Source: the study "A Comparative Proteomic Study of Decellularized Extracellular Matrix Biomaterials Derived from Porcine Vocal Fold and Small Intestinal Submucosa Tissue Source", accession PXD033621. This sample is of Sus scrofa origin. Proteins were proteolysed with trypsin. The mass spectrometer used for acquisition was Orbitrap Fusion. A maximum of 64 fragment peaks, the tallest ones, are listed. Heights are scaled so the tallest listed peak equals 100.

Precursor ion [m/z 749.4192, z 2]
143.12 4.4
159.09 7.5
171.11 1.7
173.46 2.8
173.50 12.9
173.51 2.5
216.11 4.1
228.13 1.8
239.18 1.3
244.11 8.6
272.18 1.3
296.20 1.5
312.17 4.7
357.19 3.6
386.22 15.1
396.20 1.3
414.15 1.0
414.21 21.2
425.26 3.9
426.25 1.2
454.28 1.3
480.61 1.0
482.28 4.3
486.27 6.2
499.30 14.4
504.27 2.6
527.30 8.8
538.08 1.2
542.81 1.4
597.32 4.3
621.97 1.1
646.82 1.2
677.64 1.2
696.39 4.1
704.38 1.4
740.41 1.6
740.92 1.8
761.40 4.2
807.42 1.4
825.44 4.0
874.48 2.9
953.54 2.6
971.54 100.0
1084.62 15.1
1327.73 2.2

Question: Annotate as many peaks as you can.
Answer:
ion	m/z
y4	504.27
y6 +SL	704.38
y7 +G	761.40
y8 +L	874.48
y9 +P	971.54
y9^2	486.27
y10 +I	1084.62
y10^2	542.81
y12 +GW	1327.73
b2 +GI	171.11
b3 +G	228.13
b4 +W	414.21
b5 +I	527.30
y9-H2O	953.54
b4-H2O	396.20
a2	143.12
a4	386.22
a5	499.30
prec-H2O^2	740.41
prec-NH3^2	740.92
GW-CO internal	216.11
GW internal	244.11
IGW internal	357.19
PLGSLE internal	597.32
immonium W	159.09

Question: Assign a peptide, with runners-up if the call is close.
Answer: GIGWIPLGSLEVEK (near certain, 99%)